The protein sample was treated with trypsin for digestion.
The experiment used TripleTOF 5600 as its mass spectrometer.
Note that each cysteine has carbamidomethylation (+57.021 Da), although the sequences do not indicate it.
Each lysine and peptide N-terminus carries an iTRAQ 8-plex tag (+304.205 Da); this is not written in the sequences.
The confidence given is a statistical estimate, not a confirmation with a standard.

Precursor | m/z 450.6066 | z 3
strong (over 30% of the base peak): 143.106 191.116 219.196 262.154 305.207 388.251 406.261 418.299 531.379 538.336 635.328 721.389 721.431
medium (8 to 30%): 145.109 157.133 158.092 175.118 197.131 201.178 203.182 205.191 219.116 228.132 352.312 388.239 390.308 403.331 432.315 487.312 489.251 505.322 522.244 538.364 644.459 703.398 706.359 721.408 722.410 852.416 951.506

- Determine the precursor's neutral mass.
  1348.798 Da. Working: subtract the proton mass 1.00728 from the m/z, then multiply by 3.

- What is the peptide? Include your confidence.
  LLLAIMESR (confidence 90%); else LLLALMESR (confidence 10%)
Leucine and isoleucine cannot be told apart here.

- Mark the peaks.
  158.09	y1-NH3
175.12	y1
262.15	y2
390.31	a1
418.30	b1
522.24	y4
531.38	b2
635.33	y5
644.46	b3
706.36	y6